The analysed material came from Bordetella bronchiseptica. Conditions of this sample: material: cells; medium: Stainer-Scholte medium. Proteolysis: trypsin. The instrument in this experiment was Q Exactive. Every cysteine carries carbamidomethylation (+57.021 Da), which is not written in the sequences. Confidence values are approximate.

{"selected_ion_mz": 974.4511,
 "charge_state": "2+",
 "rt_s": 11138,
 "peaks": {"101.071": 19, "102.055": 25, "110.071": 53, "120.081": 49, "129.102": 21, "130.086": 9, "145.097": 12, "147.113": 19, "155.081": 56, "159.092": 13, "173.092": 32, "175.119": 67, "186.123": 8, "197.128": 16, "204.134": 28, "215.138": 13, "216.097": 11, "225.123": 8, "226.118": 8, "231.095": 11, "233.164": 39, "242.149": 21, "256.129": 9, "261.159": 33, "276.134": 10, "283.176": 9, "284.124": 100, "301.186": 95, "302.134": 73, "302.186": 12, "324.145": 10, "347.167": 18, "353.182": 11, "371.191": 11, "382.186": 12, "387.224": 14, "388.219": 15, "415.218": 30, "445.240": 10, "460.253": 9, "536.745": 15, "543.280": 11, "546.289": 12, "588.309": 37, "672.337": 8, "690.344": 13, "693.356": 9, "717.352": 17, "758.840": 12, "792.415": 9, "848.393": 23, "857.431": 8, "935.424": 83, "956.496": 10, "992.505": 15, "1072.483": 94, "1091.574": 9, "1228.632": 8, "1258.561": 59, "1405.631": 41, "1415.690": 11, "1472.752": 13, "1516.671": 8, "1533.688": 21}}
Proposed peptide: ATEIQFWHSMEGALGDR, high, 99%
Chemical formula: C85H126N24O27S | Mass error: -3.5 ppm | Intensity explained: 69% | Measured neutral mass: 1946.888 Da | Cleavage: one end was not made by the enzyme | Order not fixed by the main ion series: A1-T2, G12-A13, G15-D16
Peaks accounted for:
101.071	immonium Q
102.055	immonium E
110.071	immonium H
120.081	immonium F
145.097	a2
155.081	b2-H2O
159.092	immonium W
173.092	b2
175.119	y1
242.149	internal IQ
276.134	internal QF
284.124	b3-H2O
302.134	b3
324.145	internal WH
347.167	y3
353.182	internal EIQ-H2O
371.191	internal EIQ
387.224	a4
415.218	b4
460.253	y4
536.745	y10 2+
543.280	b5
588.309	y6
672.337	b6-H2O
690.344	b6
717.352	y7
758.840	y13-NH3 2+
848.393	y8
935.424	y9
1072.483	y10
1258.561	y11
1405.631	y12
1516.671	y13-NH3
1533.688	y13